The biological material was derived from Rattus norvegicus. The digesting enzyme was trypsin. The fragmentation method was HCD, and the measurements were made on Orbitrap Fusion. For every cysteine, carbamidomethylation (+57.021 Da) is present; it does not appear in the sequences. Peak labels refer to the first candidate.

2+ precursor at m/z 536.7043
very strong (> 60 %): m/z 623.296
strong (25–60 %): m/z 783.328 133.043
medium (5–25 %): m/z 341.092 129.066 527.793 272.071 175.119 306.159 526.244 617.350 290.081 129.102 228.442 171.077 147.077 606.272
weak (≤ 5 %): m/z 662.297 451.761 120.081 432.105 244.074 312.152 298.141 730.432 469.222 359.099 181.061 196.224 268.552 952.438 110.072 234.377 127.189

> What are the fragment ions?
175.119 [y1], 306.159 [y2], 469.222 [y3], 526.244 [y4], 623.296 [y5], 312.152 [y5^2+], 783.328 [y6], 290.081 [b2], 606.272 [y5-NH3], 272.071 [b2-H2O], 432.105 [b3-H2O], 133.043 [imm C(cam)]

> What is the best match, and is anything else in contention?
ECCPGYMR
Reliability: firm

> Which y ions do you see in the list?
y1, y2, y3, y4, y5 and y6.